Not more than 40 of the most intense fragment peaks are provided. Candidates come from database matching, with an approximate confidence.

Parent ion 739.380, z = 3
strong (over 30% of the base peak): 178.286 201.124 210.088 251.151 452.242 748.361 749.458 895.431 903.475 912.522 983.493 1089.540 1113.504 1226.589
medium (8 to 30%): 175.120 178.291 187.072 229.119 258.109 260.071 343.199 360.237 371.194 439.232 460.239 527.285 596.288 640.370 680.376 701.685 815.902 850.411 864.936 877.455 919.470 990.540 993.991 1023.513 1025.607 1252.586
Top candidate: LHNIE[+14.0157]QQLLSMFGDTDGKR
Conf.: doubtful
Not ruled out: none in contention
Precursor neutral mass: 2215.118 Da
Identified fragments:
y1	175.120
y3	360.237
y7	748.361
y8	895.431
y10	1113.504
y11	1226.589
y17^2	983.493
y18^3	701.685
b2	251.151
b7	877.455
b7^2	439.232
b8	990.540
int NIE[+14.0157]	371.194

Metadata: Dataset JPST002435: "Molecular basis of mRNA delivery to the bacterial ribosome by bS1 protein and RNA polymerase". Organism of origin: Escherichia coli. Sample conditions: fraction: peptide SEC fraction 8. The digestion used trypsin. Mass spectrometer: Orbitrap Fusion Lumos. Fragmentation method: HCD.